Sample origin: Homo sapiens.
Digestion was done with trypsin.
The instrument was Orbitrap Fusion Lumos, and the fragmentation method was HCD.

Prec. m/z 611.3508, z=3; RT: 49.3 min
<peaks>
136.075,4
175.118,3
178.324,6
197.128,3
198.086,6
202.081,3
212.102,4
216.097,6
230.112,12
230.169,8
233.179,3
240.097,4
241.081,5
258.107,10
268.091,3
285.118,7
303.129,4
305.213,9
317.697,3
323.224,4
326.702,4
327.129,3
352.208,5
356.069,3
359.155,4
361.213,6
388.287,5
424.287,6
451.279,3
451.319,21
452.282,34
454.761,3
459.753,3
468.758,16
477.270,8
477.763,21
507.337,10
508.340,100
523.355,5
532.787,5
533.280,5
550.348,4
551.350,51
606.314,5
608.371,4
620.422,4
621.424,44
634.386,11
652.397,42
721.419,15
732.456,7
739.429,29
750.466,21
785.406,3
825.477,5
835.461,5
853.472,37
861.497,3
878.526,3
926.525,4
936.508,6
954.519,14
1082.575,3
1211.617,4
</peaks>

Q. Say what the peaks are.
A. 451.319 [y1 +K(+304.21)]; 508.340 [y2 +G]; 621.424 [y3 +L]; 750.466 [y4 +E]; 878.526 [y5 +Q]; 452.282 [b1 +(+304.21)-F]; 551.350 [b2 +V]; 652.397 [b3 +T]; 739.429 [b4 +S]; 853.472 [b5 +N]; 954.519 [b6 +T]; 1082.575 [b7 +Q]; 1211.617 [b8 +E]; 732.456 [y4-18]; 861.497 [y5-17]; 634.386 [b3-18]; 721.419 [b4-18]; 835.461 [b5-18]; 936.508 [b6-18]; 424.287 [a1]; 523.355 [a2]; 825.477 [a5]; 926.525 [a6]; 198.086 [internal NT-18]; 202.081 [internal SN]; 212.102 [internal TQ-18]; 216.097 [internal NT]; 230.112 [internal TQ]; 240.097 [internal QE-18]; 258.107 [internal QE]; 285.118 [internal TSN-18]; 303.129 [internal TSN]; 359.155 [internal TQE]; 305.213 [whole tag]

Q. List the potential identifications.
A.
  (+304.21)-FVTSNTQELGK(+304.21) (prob. 0.99)